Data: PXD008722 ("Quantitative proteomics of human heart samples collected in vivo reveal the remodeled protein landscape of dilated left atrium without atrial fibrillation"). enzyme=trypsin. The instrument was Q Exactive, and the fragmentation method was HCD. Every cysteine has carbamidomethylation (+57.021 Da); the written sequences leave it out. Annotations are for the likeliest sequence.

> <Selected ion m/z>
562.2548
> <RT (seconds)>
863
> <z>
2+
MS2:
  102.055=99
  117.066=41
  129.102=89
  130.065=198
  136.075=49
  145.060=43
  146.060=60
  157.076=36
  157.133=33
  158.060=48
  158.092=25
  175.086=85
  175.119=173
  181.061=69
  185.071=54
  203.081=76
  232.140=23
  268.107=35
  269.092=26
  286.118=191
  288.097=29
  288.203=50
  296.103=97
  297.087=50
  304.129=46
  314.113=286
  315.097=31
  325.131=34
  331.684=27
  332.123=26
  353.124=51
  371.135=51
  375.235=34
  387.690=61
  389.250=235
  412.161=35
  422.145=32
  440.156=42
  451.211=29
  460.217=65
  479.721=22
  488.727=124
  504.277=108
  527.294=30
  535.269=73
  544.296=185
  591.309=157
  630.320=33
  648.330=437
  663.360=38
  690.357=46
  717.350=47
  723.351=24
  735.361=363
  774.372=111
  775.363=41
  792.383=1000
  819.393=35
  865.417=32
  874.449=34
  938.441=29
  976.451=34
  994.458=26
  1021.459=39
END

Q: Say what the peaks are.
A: 175.12 (y1 +R), 288.20 (y2 +L), 389.25 (y3 +T), 504.28 (y4 +D), 591.31 (y5 +S), 648.33 (y6 +G), 735.36 (y7 +S), 792.38 (y8 +G), 994.46 (y9 +W[+15.9949]), 332.12 (b2 +EW[+15.9949]), 158.09 (y1-NH3), 630.32 (y6-H2O), 717.35 (y7-H2O), 774.37 (y8-H2O), 775.36 (y8-NH3), 387.69 (y8-H2O(2+)), 976.45 (y9-H2O), 488.73 (y9-H2O(2+)), 314.11 (b2-H2O), 371.14 (b3-H2O), 102.06 (a1), 304.13 (a2), 117.07 (GS-CO internal), 145.06 (GS internal)

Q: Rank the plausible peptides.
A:
  EW[+15.9949]GSGSDTLR - highly likely, 90%

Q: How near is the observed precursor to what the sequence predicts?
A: m/z (calc) = 562.2544; error = +0.8 ppm.

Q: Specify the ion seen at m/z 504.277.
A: m/z 504.277 is identified as y4, representing the last 4 residues (DTLR), charge 1+.